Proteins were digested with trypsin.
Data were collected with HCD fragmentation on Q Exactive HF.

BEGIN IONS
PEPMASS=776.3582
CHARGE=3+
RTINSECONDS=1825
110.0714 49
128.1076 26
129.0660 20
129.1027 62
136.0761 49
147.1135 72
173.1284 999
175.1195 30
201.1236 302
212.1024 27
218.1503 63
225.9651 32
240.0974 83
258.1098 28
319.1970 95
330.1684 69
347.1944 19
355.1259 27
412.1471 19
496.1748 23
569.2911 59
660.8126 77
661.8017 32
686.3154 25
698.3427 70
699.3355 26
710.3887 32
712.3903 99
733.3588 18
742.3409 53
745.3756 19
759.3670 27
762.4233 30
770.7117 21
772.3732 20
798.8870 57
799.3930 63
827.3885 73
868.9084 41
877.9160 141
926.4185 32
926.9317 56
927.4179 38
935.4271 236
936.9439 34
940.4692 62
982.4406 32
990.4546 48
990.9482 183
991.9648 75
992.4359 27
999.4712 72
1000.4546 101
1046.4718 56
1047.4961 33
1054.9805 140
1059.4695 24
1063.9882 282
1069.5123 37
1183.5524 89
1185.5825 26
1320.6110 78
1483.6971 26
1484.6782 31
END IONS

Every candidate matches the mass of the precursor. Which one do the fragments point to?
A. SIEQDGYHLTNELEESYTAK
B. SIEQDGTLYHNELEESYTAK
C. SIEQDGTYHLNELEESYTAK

Candidate B: SIEQDGTLYHNELEESYTAK. The number of matched b and y ions is 16 for A, 20 for B and 16 for C.

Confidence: 99%
Peaks accounted for: 147.1135 [y(1)] | 218.1503 [y(2)] | 319.1970 [y(3)] | 569.2911 [y(5)] | 698.3427 [y(6)] | 827.3885 [y(7)] | 940.4692 [y(8)] | 1069.5123 [y(9)] | 1183.5524 [y(10)] | 1320.6110 [y(11)] | 660.8126 [y(11)^2] | 1483.6971 [y(12)] | 742.3409 [y(12)^2] | 798.8870 [y(13)^2] | 877.9160 [y(15)^2] | 935.4271 [y(16)^2] | 999.4712 [y(17)^2] | 1063.9882 [y(18)^2] | 201.1236 [b(2)] | 330.1684 [b(3)] | 129.1027 [y(1)-H2O] | 868.9084 [y(15)-H2O^2] | 926.4185 [y(16)-H2O^2] | 926.9317 [y(16)-NH3^2] | 990.9482 [y(17)-NH3^2] | 1054.9805 [y(18)-H2O^2] | 990.4546 [b(9)-NH3] | 1046.4718 [b(18)-H2O^2] | 173.1284 [a(2)] | 240.0974 [int(EQ-H2O)] | 258.1098 [int(EQ)] | 110.0714 [H immonium] | 136.0761 [Y immonium] | 799.3930 [y(13)^2 isotope]